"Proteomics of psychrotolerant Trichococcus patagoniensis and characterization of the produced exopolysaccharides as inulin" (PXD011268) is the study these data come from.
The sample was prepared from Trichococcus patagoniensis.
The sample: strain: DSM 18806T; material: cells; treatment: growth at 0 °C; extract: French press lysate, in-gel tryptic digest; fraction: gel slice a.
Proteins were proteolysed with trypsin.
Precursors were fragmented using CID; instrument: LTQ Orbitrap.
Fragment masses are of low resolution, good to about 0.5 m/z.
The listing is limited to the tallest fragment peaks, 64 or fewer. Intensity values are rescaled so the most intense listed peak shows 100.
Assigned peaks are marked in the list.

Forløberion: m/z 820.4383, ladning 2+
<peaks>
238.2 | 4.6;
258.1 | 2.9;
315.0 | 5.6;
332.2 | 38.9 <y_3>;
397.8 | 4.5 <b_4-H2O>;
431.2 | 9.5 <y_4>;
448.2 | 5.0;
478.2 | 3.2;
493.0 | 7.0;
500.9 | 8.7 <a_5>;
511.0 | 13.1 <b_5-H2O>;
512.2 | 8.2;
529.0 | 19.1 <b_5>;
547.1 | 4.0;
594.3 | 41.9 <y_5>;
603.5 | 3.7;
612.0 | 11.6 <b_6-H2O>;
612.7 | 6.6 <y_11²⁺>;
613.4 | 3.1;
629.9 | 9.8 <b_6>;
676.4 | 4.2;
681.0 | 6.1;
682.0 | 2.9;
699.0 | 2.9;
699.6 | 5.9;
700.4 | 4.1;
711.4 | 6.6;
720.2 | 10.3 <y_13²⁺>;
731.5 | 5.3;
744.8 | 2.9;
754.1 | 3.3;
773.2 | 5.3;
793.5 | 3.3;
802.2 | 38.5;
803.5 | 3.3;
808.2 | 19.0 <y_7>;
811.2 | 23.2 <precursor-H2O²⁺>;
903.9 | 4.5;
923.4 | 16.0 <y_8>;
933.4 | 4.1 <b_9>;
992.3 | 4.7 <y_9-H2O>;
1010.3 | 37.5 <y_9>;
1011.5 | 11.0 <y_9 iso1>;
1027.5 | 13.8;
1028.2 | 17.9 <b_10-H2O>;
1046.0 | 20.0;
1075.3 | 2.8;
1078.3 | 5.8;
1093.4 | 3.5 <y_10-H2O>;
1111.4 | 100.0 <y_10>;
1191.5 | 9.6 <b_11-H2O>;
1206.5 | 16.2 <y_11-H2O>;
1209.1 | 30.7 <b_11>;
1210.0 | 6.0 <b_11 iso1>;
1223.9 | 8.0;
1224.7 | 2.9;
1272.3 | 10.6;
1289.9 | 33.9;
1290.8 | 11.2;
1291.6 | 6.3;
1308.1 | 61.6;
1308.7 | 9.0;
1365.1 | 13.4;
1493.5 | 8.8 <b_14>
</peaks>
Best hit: SLNTLTSDTIYVGQK
Certainty: secure
Lower-ranked matches: none
Chemical formula: C71H118N18O26 | Calculated monoisotopic mass: 1638.8465 Da | Mass error: +9.5 ppm | Intensity explained: 58% | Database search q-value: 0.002 | Protein: Peptidoglycan hydrolase (C8U37_109147, A0A2T5IKN3) | Protein's organism: Trichococcus patagoniensis | Measured neutral mass: 1638.862 Da | Stretches of unproven order: S1-L2, N3-T4, G13-Q14